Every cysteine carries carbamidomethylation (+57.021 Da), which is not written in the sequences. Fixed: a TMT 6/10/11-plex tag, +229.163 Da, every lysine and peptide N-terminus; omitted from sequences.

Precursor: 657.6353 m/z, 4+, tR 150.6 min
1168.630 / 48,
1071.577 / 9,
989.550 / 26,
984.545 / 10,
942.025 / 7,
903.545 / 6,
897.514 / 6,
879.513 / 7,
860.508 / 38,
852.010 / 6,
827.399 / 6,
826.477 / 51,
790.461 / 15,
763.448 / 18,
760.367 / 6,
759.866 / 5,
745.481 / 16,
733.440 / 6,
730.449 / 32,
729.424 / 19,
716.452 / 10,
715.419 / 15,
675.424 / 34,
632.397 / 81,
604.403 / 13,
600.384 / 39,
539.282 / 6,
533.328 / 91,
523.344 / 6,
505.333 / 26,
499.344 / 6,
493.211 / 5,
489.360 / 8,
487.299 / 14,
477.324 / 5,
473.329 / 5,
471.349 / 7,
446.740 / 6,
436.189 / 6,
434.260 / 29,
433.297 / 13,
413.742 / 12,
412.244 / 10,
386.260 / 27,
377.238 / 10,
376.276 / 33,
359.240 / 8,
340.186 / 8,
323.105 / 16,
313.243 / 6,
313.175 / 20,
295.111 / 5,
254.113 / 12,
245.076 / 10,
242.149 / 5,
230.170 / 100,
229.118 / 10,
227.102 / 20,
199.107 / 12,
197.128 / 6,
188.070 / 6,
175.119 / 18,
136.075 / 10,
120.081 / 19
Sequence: FGVVLDEIKPSSAPELQAIR [very strong, 99%]
Theoretical neutral mass: 2626.5100 Da
Mass error: +0.8 ppm
Intensity explained: 73%
Cleavages seen: 18 of 19
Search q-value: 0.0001
Peak annotations: 175.119 y1; 359.240 y3; 487.299 y4; 600.384 y5; 729.424 y6; 826.477 y7; 413.742 y7²⁺; 897.514 y8; 984.545 y9; 1071.577 y10; 1168.630 y11; 763.448 y12²⁺; 942.025 y15²⁺; 377.238 b1; 434.260 b2; 533.328 b3; 632.397 b4; 745.481 b5; 860.508 b6; 989.550 b7; 730.449 b9²⁺; 505.333 a3; 604.403 a4; 199.107 internal PE-CO; 227.102 internal PE; 229.118 internal LD; 242.149 internal LQ; 245.076 internal DE; 340.186 internal PEL; 471.349 internal IK; 539.282 internal PELQA; 715.419 internal DEIK; 120.081 Imm-F; 230.170 intact tag

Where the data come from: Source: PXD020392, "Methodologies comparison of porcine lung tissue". Derived from Sus scrofa domesticus. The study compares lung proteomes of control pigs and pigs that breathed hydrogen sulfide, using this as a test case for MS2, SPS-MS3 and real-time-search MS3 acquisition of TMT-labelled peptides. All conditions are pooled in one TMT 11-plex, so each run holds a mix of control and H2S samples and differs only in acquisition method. Enzymatic digestion was performed using trypsin. The instrument was Orbitrap Fusion Lumos, and the fragmentation method was HCD.